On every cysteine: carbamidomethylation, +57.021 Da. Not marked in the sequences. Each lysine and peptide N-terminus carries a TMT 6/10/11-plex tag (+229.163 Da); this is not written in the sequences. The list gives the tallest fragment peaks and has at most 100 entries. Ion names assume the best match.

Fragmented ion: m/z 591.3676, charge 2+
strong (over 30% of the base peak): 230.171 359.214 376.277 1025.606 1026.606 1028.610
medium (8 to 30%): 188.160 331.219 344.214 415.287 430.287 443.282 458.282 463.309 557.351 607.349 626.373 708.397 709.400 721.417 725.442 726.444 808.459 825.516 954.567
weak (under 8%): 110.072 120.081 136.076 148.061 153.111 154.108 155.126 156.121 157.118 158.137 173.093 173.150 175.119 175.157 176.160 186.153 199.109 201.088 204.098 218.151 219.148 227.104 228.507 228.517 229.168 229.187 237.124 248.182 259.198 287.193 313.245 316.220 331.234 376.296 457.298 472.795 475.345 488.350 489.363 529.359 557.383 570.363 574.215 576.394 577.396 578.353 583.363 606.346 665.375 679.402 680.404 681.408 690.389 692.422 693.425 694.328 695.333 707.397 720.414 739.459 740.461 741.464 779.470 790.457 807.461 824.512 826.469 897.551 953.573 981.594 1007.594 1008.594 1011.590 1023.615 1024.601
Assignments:
376.277 → y1
475.345 → y2
576.394 → y3
739.459 → y4
287.193 → b1
344.214 → b2
443.282 → b3
606.346 → b4
707.397 → b5
259.198 → a1
316.220 → a2
415.287 → a3
578.353 → a4
679.402 → a5
136.076 → immonium Y
230.171 → intact tag
Best candidate: GGVYTVK (65%); else anything else (35%)
Observed mass: 1180.721 Da

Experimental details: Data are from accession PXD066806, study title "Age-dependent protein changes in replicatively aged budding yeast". Source species: Saccharomyces cerevisiae. Sample conditions: strain: BY4743 (diploid); material: isolated nuclei. Digested with trypsin. Note that the instrument was Q Exactive.